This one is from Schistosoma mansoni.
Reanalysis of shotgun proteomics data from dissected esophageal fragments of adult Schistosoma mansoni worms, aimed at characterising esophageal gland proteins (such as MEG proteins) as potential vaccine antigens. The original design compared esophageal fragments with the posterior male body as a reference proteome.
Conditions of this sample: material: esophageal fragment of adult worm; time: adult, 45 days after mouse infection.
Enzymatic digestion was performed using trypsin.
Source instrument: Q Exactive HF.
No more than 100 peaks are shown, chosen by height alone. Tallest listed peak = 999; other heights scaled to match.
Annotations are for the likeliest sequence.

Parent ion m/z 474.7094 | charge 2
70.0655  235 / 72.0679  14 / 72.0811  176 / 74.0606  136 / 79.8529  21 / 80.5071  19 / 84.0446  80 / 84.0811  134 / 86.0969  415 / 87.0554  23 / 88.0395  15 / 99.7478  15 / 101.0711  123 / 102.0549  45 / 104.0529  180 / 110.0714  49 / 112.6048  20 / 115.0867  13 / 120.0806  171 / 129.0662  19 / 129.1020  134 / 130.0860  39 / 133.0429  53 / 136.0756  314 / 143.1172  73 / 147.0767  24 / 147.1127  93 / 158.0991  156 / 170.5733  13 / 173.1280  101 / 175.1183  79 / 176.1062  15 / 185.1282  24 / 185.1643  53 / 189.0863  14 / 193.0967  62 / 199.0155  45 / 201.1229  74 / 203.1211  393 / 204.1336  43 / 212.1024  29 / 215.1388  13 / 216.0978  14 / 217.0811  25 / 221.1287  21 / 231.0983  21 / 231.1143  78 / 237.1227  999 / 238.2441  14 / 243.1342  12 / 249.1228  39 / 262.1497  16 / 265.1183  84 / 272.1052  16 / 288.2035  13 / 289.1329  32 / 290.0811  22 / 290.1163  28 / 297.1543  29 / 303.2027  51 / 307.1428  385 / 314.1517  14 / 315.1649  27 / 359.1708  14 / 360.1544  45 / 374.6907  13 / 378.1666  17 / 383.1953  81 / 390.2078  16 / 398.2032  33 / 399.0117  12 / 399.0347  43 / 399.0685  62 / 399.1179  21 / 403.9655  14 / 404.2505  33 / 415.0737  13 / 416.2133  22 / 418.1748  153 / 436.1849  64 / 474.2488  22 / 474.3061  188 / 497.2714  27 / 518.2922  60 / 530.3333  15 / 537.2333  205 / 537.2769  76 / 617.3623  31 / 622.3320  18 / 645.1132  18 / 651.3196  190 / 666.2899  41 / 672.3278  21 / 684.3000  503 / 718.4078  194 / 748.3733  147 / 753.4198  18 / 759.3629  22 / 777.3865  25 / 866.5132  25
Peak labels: 147.11 y1, 307.14 y2, 436.18 y3, 537.23 y4, 684.30 y5, 265.12 b2, 129.10 y1-H2O, 130.09 y1-NH3, 289.13 y2-H2O, 290.12 y2-NH3, 418.17 y3-H2O, 666.29 y5-H2O, 74.06 a1, 237.12 a2, 221.13 FT-CO internal, 231.10 TE internal, 231.11 FT-H2O internal, 249.12 FT internal, 290.08 EC[+57.0215] internal, 360.15 FTE-H2O internal, 378.17 FTE internal, 84.04 E-H2O immonium, 84.08 K-NH3 immonium, 102.05 E immonium, 120.08 F immonium, 133.04 C(cam) immonium, 136.08 Y immonium
Possible sequences:
1) TYFTEC[+57.0215]K | 0.99
PTMs: carbamidomethylation on C6 | Theoretical neutral mass: 947.4059 Da | Error: -1.7 ppm | Bond coverage: 5 of 6 | From protein: Putative endophilin B1 (A0A3Q0KS21) | Location: 235-241 | Organism: Schistosoma mansoni | Neutral mass: 947.404 Da | Order taken from the database: T1-Y2
Probable second peptide in the scan: ISPNFQSR [z=2] - 175.12 y1, 201.12 b2, 262.15 y2, 390.21 y3, 537.28 y4, 651.32 y5, 748.37 y6